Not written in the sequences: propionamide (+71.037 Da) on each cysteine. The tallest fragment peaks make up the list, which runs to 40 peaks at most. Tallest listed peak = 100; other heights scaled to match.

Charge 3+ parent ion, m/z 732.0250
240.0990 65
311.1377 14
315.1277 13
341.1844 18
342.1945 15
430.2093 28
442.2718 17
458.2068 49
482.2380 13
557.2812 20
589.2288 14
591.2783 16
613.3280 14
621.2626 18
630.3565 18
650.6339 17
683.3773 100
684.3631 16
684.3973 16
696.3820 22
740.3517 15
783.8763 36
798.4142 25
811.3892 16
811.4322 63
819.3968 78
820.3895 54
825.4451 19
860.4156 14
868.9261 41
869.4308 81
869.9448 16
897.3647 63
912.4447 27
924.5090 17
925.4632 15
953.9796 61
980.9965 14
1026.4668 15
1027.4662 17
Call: TVQEPQGSM(ox)SIAASLVSEDTK (60%) / AQEQLGKEM(ox)RMNMENLVR picked at isotope +1 (5%)
Another sequence also explains some of the peaks.
Assignments (best match): 740.3517 (b7), 811.3892 (y16-H2O²⁺), 820.3895 (y16²⁺), 860.4156 (y17-NH3²⁺), 868.9261 (y17²⁺), 869.4308 (y17²⁺ 13C)

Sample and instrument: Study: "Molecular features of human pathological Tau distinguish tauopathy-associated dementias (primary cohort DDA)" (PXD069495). The biological material was derived from Homo sapiens. Sample details: material: cerebral cortex; clinical group: Alzheimer disease; extract: sarkosyl-insoluble fraction. Digested with trypsin. Spectra were acquired on timsTOF Pro.